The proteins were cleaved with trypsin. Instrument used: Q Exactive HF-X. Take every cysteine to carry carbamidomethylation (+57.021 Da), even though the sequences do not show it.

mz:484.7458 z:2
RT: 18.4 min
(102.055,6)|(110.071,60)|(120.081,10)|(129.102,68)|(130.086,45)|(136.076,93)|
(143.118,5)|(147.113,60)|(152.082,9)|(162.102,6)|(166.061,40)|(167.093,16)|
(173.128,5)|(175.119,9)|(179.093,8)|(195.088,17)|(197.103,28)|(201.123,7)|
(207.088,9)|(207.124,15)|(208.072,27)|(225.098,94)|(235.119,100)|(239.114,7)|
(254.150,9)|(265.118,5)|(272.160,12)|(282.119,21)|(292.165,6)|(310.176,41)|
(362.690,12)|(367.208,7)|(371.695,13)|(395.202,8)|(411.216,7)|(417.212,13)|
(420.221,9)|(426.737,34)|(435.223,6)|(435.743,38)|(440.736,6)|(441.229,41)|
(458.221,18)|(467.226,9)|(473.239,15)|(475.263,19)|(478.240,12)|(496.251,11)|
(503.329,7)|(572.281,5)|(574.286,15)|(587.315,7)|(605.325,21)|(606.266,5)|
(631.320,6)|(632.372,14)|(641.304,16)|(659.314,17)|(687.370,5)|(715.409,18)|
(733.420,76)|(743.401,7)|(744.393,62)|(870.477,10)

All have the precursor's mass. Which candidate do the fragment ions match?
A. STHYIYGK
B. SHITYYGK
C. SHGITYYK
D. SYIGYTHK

C, i.e. SHGITYYK. In terms of matched b and y ions, the counts are 2 for A, 5 for B, 12 for C and 2 for D.

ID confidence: confident
Fragment annotation: 110.071 = immonium H; 129.102 = y1-H2O; 130.086 = y1-NH3; 136.076 = immonium Y; 147.113 = y1; 167.093 = HG-CO internal; 195.088 = HG internal; 197.103 = a2; 207.088 = b2-H2O; 225.098 = b2; 254.150 = GIT-H2O internal; 265.118 = TY internal; 272.160 = GIT internal; 282.119 = b3; 292.165 = y2-H2O; 310.176 = y2; 367.208 = a4; 395.202 = b4; 435.223 = GITY internal; 441.229 = y7^2; 473.239 = y3; 478.240 = b5-H2O; 496.251 = b5; 574.286 = y4; 631.320 = a6; 641.304 = b6-H2O; 659.314 = b6; 687.370 = y5; 744.393 = y6